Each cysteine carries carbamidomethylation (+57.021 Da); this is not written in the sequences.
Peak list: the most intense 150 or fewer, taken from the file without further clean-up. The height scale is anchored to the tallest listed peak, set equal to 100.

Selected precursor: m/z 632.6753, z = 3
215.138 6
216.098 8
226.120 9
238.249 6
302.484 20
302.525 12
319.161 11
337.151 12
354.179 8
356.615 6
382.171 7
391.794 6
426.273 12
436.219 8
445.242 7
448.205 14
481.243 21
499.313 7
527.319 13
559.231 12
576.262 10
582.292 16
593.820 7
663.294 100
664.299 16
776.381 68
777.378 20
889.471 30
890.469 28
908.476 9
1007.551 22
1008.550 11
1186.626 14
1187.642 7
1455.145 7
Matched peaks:
internal-SQ	216.098
y3	319.161
a4	354.179
b4	382.171
internal-VTKP	426.273
y8(2+)	445.242
y4	448.205
b5	481.243
y5-NH3	559.231
y5	576.262
b6	582.292
y11(2+)	593.820
y6	663.294
y6 isotope	664.299
y7	776.381
y7 isotope	777.378
y8	889.471
y8 isotope	890.469
b9	908.476
b10	1007.551
b10 isotope	1008.550
y11	1186.626
Candidate peptides: {"[Gln->pyro-Glu]-QVGNVTKPTVIISQEGDK": "very strong, 99%"}
Mass error: +2.1 ppm; Intensity explained: 79%; Bond coverage: 11 of 17; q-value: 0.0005; Precursor neutral mass: 1895.004 Da; Stretches of unproven order: Q1-N4, P8-T9, G16-K18

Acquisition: The biological source of the sample is Homo sapiens. Secreted proteins from human embryonic stem cell-derived caudal (dopaminergic) and rostral ventral midbrain progenitor cultures were compared by shotgun proteomics to find supernatant biomarkers for quality control of cell therapy products for Parkinson's disease. The two variants differ only by FGF8b addition at day 9 for the caudal condition; global supernatant and extracellular-vesicle enriched fractions were analysed. Proteins were cut into peptides with trypsin. The experiment used HCD for fragmentation.